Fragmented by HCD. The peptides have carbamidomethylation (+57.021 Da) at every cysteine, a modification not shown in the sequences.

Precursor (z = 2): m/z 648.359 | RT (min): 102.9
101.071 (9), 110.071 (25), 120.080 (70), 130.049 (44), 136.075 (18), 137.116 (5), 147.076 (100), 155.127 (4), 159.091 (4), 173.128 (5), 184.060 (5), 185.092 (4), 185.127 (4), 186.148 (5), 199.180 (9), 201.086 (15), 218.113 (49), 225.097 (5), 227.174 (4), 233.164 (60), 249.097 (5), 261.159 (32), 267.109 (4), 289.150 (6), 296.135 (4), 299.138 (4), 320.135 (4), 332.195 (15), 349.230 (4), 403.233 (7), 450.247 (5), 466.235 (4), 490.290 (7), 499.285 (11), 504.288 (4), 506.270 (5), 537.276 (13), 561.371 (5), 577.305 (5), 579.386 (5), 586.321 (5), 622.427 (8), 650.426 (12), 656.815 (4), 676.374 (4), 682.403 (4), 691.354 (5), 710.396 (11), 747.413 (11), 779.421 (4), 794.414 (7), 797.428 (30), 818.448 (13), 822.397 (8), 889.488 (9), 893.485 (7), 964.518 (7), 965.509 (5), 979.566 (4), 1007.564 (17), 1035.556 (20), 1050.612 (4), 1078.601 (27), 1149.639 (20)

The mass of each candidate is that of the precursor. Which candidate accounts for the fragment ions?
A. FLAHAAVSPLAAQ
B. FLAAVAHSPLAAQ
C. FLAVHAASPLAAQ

Answer: B

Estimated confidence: 0.99
Fragment matches: imm(Q) (101.071); imm(H) (110.071); imm(F) (120.080); y1-NH3 (130.049); y1 (147.076); internal SP (185.092); internal LA (185.127); y2-NH3 (201.086); y2 (218.113); internal HS (225.097); a2 (233.164); b2 (261.159); y3 (289.150); internal AHS (296.135); b3 (332.195); b4 (403.233); y5 (499.285); b10 2+ (504.288); y6 (586.321); a7 (682.403); b7 (710.396); b8-H2O (779.421); y8 (794.414); b8 (797.428); y9 (893.485); y10 (964.518); a10 (979.566); b10 (1007.564); y11 (1035.556); a11 (1050.612); b11 (1078.601); b12 (1149.639)